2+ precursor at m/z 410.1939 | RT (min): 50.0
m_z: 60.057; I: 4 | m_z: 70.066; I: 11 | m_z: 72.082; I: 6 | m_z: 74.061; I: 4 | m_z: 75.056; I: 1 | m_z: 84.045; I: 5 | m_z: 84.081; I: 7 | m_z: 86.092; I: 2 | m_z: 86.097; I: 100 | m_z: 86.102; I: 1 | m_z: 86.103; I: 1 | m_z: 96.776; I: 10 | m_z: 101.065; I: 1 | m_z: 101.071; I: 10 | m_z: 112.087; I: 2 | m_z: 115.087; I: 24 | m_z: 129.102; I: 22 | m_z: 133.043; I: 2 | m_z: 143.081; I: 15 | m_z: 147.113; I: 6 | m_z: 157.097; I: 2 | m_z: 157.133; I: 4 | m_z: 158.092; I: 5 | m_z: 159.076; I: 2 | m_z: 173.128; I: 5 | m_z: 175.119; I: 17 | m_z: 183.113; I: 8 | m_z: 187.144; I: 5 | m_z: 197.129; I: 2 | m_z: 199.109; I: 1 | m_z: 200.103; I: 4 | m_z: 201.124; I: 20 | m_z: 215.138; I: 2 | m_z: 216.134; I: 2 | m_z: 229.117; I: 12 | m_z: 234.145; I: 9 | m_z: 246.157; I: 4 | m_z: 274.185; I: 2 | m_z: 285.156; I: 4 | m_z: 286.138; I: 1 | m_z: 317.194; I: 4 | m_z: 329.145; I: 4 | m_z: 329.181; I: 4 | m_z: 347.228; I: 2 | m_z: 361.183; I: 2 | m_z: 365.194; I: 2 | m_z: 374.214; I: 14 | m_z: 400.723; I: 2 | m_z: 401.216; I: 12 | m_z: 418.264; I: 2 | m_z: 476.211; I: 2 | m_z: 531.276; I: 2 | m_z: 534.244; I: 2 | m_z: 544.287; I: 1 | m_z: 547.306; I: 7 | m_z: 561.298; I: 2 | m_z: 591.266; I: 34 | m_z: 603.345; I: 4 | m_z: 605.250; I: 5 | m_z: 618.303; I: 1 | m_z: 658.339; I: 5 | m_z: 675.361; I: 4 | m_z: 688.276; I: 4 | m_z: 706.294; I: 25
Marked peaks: y1 +R = 175.119 | y2 +A = 246.157 | y3 +A = 317.194 | y4 +G = 374.214 | y5 +C(+57.02) = 534.244 | y6 +G = 591.266 | y7 +D = 706.294 | b2 +LD = 229.117 | b3 +G = 286.138 | y1-NH3 = 158.092 | y7-H2O = 688.276 | a2 = 201.124 | int AA-CO = 115.087 | int AA = 143.081 | int GAA = 200.103 | L/I immonium = 86.097 | R-NH3 immonium = 112.087 | C(cam) immonium = 133.043
Leading candidate: LDGC(+57.02)GAAR
Probability: 99%
Modified residues: carbamidomethylation on C4 | Formula: C31H54N12O12S | Calculated monoisotopic mass: 818.3705 Da | Precursor error: +3.4 ppm | Intensity explained: 59% | Bond coverage: 7 of 7 | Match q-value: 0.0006 | Neutral mass: 818.373 Da | Residues whose order the peaks leave open: none

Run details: Digested with trypsin. MS/MS on Q Exactive, fragmentation by HCD.